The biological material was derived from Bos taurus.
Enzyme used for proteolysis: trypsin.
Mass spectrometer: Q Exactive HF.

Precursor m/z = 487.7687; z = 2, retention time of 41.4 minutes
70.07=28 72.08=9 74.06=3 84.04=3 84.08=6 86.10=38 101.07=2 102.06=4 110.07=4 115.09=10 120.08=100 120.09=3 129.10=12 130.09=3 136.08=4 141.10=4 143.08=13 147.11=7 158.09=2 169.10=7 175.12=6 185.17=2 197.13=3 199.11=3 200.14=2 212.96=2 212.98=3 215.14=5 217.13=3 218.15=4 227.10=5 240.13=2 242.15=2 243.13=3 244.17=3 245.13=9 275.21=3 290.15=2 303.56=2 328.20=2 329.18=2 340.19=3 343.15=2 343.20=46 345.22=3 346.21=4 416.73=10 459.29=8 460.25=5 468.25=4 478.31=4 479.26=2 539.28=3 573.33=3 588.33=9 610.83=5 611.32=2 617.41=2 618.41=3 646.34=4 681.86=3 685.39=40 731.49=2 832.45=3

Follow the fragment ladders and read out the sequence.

The precursor, m/z 487.7687 with charge state 2+, has neutral mass 973.523 Da.

Take water plus a proton (19.018) as the start and read the y series from the C-terminus:
y1 147.11: +128.09 = K
y2 218.15: +71.04 = A
y3 346.21: +128.06 = Q
y4 459.29: +113.08 = L/I
y5 588.33: +129.04 = E
y6 685.39: +97.06 = P
y7 832.45: +147.06 = F
MH+ exceeds the last y ion by 142.08, corresponding to possibly A + A

b series from the N-terminal end, starting value H+ (1.007):
b2 143.08: +142.07 = possibly A + A
b3 290.15: +147.07 = F

So far the sequence reads <gap 142.07>FPELQAK, with masses in place of the unread parts. Leu and Ile weigh the same, so both are written L.

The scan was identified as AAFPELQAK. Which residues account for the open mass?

- AA: calculated 142.074, observed 142.07
The peptide's calculated mass is 973.523 Da.

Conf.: confident, 99%
Peak assignments:
120.08 immonium F
343.20 y6 2+
685.39 y6
86.10 immonium L/I
70.07 immonium P
143.08 b2
129.10 y1-H2O
416.73 y7 2+
115.09 a2
588.33 y5
245.13 internal-FP
459.29 y4
147.11 y1
84.08 immonium K-NH3
215.14 internal-EL-CO
227.10 internal-PE
468.25 internal-PELQ
218.15 y2
346.21 y3
102.06 immonium E
340.19 internal-PEL
539.28 internal-PELQA
84.04 immonium E-H2O
832.45 y7
243.13 internal-EL
199.11 internal-PE-CO
130.09 y1-NH3
217.13 internal-FP-CO
328.20 y3-H2O
290.15 b3
611.32 b6-H2O
242.15 internal-LQ
329.18 y3-NH3
200.14 y2-H2O
479.26 p-NH3 2+
101.07 immonium Q